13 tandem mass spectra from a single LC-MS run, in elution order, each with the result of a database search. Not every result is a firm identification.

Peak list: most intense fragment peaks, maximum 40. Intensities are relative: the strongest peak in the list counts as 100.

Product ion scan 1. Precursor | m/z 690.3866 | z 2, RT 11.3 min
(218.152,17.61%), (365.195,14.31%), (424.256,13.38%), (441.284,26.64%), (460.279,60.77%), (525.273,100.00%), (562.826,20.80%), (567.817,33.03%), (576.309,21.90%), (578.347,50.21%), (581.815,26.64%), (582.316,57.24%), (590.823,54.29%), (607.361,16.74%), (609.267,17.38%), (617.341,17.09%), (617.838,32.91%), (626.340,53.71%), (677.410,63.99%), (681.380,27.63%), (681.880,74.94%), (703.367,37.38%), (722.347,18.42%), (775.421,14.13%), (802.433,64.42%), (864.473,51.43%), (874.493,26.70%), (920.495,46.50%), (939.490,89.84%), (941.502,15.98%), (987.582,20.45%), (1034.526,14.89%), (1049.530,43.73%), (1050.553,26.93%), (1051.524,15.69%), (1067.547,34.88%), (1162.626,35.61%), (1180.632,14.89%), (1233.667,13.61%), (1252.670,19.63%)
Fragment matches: [(525.27, "y9-H2O^2"), (939.49, "y8"), (681.88, "precursor-NH3^2"), (802.43, "y7"), (677.41, "b6"), (460.28, "y4"), (582.32, "y10-NH3^2"), (590.82, "y10^2"), (626.34, "y11^2"), (578.35, "b5"), (920.50, "b8"), (1049.53, "y9-H2O"), (703.37, "y6"), (1162.63, "b10"), (1067.55, "y9"), (681.38, "precursor-H2O^2"), (441.28, "b4"), (581.82, "b10^2"), (218.15, "y2"), (617.34, "b11^2"), (1180.63, "y10"), (365.20, "QHV internal"), (1233.67, "b11"), (424.26, "b4-NH3")]
What it could be:
* KAIQHVQDE[Methyl]VAK 55%
* something unlisted 45%

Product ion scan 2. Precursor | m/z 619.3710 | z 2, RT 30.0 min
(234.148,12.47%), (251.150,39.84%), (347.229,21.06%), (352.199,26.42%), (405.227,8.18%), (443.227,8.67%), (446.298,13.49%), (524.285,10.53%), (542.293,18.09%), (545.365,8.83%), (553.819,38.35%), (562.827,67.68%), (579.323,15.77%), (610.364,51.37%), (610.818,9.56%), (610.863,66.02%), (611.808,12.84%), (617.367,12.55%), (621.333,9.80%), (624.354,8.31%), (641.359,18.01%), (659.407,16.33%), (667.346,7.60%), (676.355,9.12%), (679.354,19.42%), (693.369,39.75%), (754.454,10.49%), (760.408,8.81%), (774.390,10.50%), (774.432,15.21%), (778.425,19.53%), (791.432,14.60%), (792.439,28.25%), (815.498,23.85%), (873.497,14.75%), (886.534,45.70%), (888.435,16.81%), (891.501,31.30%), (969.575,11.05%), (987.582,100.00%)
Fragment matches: [(987.58, "y10"), (562.83, "y11^2"), (610.86, "precursor-H2O^2 iso1"), (610.36, "precursor-H2O^2"), (886.53, "y9"), (251.15, "b2"), (693.37, "b7"), (553.82, "y11-H2O^2"), (891.50, "b9"), (792.44, "b8"), (352.20, "b3"), (815.50, "y8"), (347.23, "y3"), (659.41, "y6"), (579.32, "b6"), (774.43, "b8-H2O"), (873.50, "b9-H2O"), (446.30, "y4"), (234.15, "y2"), (969.58, "y10-H2O"), (545.37, "y5"), (405.23, "b4-H2O")]
What it could be:
* LHTAGVNVVLSK 75%
* something unlisted 25%

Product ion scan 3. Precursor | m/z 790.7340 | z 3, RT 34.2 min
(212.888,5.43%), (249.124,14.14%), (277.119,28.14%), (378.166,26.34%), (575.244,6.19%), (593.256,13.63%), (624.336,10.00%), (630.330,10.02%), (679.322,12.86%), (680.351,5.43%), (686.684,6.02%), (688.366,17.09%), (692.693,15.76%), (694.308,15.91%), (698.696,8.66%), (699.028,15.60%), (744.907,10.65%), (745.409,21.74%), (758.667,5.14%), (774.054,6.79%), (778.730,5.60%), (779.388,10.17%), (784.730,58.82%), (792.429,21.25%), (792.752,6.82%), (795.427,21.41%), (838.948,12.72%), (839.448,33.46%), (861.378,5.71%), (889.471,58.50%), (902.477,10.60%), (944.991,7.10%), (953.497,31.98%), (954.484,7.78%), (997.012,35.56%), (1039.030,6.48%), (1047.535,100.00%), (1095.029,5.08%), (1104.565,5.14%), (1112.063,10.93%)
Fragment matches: no ion series assigned
What it could be: none found

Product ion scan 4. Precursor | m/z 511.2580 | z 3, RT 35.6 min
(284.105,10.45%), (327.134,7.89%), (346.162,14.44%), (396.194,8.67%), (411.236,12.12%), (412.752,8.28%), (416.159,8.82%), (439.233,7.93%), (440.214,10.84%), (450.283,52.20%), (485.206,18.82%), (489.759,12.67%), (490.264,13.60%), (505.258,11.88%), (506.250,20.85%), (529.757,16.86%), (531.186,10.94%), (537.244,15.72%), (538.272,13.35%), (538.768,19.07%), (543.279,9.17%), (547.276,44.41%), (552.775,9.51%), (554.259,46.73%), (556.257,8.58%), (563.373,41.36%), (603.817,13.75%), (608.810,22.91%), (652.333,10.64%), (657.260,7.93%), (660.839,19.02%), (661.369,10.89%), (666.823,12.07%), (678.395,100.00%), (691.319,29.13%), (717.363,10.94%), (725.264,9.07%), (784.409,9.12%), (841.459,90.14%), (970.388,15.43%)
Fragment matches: [(678.40, "y5"), (841.46, "y6"), (450.28, "y3"), (554.26, "b5"), (547.28, "y8^2"), (563.37, "y4"), (691.32, "b6"), (538.77, "y8-NH3^2"), (660.84, "y10^2"), (485.21, "b8^2"), (346.16, "b6^2"), (603.82, "y9^2"), (490.26, "y7^2 iso1"), (538.27, "y8-H2O^2"), (489.76, "y7^2"), (411.24, "a4"), (505.26, "precursor-H2O^3"), (531.19, "DHYD internal"), (661.37, "y5-NH3"), (652.33, "y10-NH3^2"), (416.16, "DHY internal"), (439.23, "b4")]
What it could be:
* QT[Dehydrated]NLDHYDIFKR 85%
* something unlisted 15%

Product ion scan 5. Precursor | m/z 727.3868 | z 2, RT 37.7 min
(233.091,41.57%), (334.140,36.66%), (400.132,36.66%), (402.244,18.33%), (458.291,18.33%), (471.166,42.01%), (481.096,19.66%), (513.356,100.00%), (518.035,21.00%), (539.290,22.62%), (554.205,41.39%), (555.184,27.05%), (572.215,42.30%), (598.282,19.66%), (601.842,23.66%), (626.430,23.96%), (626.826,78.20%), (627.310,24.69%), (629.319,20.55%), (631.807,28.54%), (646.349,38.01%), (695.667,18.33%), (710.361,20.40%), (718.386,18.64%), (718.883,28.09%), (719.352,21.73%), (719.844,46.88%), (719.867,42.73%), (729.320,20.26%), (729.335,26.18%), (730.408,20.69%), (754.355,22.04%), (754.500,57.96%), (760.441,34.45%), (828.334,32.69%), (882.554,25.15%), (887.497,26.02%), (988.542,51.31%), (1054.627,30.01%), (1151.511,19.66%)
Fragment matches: [(513.36, "y4"), (754.50, "y6"), (572.22, "b5"), (471.17, "b4"), (554.21, "b5-H2O"), (400.13, "b3"), (828.33, "b7"), (1054.63, "y9"), (631.81, "b11-NH3^2"), (718.88, "precursor-NH3^2"), (555.18, "b5-NH3"), (882.55, "y7"), (626.43, "y5"), (718.39, "precursor-H2O^2")]
What it could be:
* C[Carbamidomethyl]QQ[Ammonia-loss]ATQQLPLKR 35%
* C[Carbamidomethyl]Q[Ammonia-loss]QATQQLPLKR 35%
* something unlisted 30%
The peaks do not settle the modification site.

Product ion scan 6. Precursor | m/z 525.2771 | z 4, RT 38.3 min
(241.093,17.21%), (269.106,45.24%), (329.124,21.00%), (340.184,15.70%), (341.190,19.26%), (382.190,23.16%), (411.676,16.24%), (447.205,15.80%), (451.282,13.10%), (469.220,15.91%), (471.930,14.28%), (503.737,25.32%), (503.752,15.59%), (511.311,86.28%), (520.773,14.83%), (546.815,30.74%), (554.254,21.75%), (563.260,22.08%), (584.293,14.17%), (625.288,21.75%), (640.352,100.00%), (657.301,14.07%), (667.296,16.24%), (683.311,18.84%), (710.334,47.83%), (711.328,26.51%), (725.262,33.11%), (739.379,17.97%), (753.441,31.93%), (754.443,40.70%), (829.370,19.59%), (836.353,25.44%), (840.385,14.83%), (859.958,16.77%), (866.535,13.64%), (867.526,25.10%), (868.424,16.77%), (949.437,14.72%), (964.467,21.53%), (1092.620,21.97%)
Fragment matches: [(640.35, "y5"), (511.31, "y4"), (269.11, "b2"), (753.44, "y6"), (546.82, "y9^2"), (503.74, "b9^2"), (382.19, "b3"), (1092.62, "y9"), (411.68, "b7^2"), (447.21, "b8^2"), (340.18, "IPE internal"), (520.77, "precursor-H2O^4"), (866.54, "y7")]
What it could be:
* MHIASEH[Oxidation]AIPELLEAHKR 70%
* M[Oxidation]HIASEHAIPELLEAHKR 5%
* something unlisted 25%
The peaks do not settle the modification site.

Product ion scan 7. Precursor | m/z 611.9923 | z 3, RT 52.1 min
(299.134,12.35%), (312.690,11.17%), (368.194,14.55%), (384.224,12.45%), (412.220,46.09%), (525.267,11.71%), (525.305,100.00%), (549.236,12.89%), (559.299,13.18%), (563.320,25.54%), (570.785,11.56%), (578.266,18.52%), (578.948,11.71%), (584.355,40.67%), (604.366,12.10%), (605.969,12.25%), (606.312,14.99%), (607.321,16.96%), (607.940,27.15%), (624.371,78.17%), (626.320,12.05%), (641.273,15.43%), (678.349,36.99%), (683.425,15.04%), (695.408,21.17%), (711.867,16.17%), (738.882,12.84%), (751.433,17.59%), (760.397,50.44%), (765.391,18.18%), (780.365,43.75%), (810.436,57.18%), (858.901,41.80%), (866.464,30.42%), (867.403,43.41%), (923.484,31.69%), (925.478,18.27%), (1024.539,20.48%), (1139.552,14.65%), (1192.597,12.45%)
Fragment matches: [(525.31, "b5-H2O"), (624.37, "b6-H2O"), (810.44, "b8"), (412.22, "b4-H2O"), (923.48, "y8"), (866.46, "y7"), (695.41, "b7-H2O"), (1024.54, "y9"), (751.43, "y6"), (606.31, "precursor-NH3^3"), (1192.60, "y11"), (299.13, "b3-H2O"), (604.37, "y5")]
What it could be:
* QSTIIVAD[Dehydrated]TGDFESLKK 30%
* QST[Dehydrated]IIVADTGDFESLKK 25%
* QS[Dehydrated]TIIVADTGDFESLKK 20%
* QSTIIVADT[Dehydrated]GDFESLKK 5%
* something unlisted 20%
The peaks do not settle the modification site.

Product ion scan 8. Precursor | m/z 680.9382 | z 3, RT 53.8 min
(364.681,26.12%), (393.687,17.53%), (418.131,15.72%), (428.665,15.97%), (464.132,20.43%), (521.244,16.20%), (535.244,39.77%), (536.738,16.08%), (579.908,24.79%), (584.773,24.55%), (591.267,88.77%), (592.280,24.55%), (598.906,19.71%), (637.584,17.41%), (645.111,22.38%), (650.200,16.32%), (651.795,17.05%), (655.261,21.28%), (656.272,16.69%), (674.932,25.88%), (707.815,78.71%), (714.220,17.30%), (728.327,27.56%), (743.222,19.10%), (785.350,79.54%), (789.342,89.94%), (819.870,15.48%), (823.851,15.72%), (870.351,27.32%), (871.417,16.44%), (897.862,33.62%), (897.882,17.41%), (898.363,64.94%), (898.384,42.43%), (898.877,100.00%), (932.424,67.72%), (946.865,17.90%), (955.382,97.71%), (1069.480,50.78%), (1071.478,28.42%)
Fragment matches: [(955.38, "y16^2"), (789.34, "y13^2"), (591.27, "y5"), (785.35, "y7"), (707.82, "y12^2"), (932.42, "y8"), (898.36, "y15^2 iso1"), (1069.48, "y9"), (535.24, "y9^2"), (897.86, "y15^2"), (728.33, "y6"), (674.93, "precursor-H2O^3"), (579.91, "y14^3"), (584.77, "y10^2"), (464.13, "b4"), (946.87, "y16-NH3^2")]
What it could be:
* MDGC[Carbamidomethyl]YDMVHFGHANAC[Carbamidomethyl]R 99%

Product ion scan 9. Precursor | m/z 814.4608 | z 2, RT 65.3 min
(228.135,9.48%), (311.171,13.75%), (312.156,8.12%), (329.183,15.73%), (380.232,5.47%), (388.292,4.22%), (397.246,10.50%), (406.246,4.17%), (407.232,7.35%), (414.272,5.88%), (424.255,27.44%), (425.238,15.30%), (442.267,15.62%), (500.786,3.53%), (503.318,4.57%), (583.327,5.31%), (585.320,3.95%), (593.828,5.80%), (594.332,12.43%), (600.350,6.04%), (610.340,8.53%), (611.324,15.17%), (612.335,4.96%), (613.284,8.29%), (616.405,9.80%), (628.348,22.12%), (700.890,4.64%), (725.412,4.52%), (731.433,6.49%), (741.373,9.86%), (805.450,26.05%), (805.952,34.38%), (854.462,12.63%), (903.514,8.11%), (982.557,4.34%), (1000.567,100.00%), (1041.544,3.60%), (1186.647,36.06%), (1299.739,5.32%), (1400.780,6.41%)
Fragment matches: [(1000.57, "y9"), (1186.65, "y10"), (805.95, "precursor-NH3^2"), (424.26, "b4-H2O"), (805.45, "precursor-H2O^2"), (628.35, "b5"), (329.18, "b3"), (442.27, "b4"), (425.24, "b4-NH3"), (611.32, "b5-NH3"), (311.17, "b3-H2O"), (616.41, "y5"), (228.14, "b2"), (610.34, "b5-H2O"), (613.28, "PTADLD internal"), (312.16, "b3-NH3"), (903.51, "y8"), (731.43, "y6"), (1400.78, "y12"), (600.35, "a5"), (414.27, "a4"), (593.83, "y10^2"), (1299.74, "y11"), (700.89, "y12^2"), (503.32, "y4"), (982.56, "y9-H2O"), (388.29, "y3"), (585.32, "y10-NH3^2"), (500.79, "y9^2")]
What it could be:
* QVTIWPTADLDKLK 75%
* something unlisted 25%

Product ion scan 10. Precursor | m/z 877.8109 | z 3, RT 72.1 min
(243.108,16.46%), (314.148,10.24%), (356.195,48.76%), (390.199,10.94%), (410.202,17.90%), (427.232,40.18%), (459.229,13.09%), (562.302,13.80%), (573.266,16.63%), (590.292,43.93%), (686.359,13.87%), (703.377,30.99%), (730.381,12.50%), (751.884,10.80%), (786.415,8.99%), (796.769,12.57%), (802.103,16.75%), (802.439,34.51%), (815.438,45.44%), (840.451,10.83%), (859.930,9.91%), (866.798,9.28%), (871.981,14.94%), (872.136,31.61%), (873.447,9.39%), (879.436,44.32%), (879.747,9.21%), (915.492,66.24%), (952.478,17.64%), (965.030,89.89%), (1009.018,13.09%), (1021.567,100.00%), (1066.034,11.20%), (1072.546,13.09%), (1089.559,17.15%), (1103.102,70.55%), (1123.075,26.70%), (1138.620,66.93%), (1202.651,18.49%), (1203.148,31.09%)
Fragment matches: [(1021.57, "y19^2"), (965.03, "y18^2"), (1103.10, "y20^2"), (1138.62, "y21^2"), (915.49, "y17^2"), (356.20, "b3"), (815.44, "y15^2"), (590.29, "b5"), (427.23, "b4"), (802.44, "b7"), (872.14, "precursor-NH3^3"), (1203.15, "y22^2 iso1"), (703.38, "b6"), (1202.65, "y22^2"), (410.20, "b4-NH3"), (1089.56, "y10"), (802.10, "y22^3"), (573.27, "b5-NH3"), (243.11, "NQ internal"), (871.98, "y16^2"), (686.36, "b6-NH3"), (562.30, "a5"), (1072.55, "y10-NH3"), (730.38, "y13^2"), (314.15, "NQA internal")]
What it could be:
* LNQAYIVSIGINQKPEM[Carbamidomethyl]LVGATSK 20%
* LNQAYIVSIGINQKPE[Carbamidomethyl]MLVGATSK 10%
* LNQAYIVSIGINQKPEMLVGATSK[Carbamidomethyl] 10%
* something unlisted 60%
The peaks do not settle the modification site.

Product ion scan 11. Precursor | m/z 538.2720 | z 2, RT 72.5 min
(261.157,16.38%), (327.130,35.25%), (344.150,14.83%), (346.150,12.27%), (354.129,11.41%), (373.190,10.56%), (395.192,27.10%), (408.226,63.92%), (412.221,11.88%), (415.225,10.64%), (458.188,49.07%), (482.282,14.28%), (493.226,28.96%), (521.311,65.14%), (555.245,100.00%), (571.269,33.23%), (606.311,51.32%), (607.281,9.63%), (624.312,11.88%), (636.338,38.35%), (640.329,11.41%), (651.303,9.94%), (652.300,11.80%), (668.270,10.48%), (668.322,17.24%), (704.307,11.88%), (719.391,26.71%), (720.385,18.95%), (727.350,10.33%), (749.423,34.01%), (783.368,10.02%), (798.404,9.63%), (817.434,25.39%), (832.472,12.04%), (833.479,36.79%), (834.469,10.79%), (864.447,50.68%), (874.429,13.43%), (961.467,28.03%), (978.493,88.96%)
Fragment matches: [(555.25, "b5"), (978.49, "y8"), (521.31, "y4"), (408.23, "y3"), (864.45, "y7"), (458.19, "NDLD internal"), (636.34, "y5"), (327.13, "b3"), (749.42, "y6"), (961.47, "y8-NH3"), (668.32, "b6"), (261.16, "y2"), (344.15, "DLD internal"), (640.33, "a6"), (651.30, "b6-NH3")]
What it could be:
* PNDLDIFNK 99%

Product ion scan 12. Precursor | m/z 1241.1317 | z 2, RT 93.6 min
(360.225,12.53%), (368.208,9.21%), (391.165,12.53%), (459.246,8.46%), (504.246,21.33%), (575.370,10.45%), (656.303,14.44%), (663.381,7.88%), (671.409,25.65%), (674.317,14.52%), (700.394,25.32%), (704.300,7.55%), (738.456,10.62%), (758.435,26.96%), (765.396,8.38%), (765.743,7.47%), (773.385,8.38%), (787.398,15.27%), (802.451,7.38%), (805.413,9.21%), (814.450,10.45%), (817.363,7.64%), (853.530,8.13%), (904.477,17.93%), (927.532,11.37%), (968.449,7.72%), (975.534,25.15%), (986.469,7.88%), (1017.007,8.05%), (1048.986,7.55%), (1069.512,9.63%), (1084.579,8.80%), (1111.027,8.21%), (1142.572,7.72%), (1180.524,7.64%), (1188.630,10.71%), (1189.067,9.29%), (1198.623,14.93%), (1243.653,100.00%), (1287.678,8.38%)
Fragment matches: [(758.44, "y7"), (504.25, "b4"), (904.48, "b8"), (787.40, "b7-H2O"), (674.32, "b6-H2O"), (360.23, "y3"), (391.17, "b3"), (805.41, "b7"), (853.53, "y8-H2O")]
What it could be:
* ENFISTIVNFDTDNITP[Oxidation]AIVNK 30%
* something unlisted 70%

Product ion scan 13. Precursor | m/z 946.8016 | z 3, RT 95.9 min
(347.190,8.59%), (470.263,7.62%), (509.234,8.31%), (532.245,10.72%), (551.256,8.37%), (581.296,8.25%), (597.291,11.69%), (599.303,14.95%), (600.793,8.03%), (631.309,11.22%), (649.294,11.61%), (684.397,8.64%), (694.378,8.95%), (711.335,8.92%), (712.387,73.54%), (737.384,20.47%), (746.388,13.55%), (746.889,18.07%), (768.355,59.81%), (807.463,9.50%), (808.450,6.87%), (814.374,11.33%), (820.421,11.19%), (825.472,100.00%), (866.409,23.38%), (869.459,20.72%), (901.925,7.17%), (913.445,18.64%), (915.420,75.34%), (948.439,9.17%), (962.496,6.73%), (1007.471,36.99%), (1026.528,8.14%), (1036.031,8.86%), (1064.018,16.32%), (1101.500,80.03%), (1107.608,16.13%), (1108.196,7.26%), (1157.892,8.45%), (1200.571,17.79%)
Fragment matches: [(1101.50, "y9"), (915.42, "y8"), (768.36, "y7"), (1200.57, "y10"), (1064.02, "b19^2"), (597.29, "y5"), (711.34, "y6"), (347.19, "y3"), (551.26, "y9^2"), (1026.53, "b18-H2O^2"), (600.79, "y10^2")]
What it could be:
* ELVHEILPNASESAFVWFGNYSAEK isolated at M+1 85%
* something unlisted 15%

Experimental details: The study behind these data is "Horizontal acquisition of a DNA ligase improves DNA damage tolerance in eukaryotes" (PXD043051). The origin of the sample is Adineta vaga. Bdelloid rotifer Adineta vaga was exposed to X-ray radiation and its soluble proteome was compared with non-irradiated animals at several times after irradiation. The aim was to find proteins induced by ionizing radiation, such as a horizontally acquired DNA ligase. Conditions of this sample: material: whole animal soluble protein extract. Digestion of the proteins employed trypsin. Run on timsTOF Pro.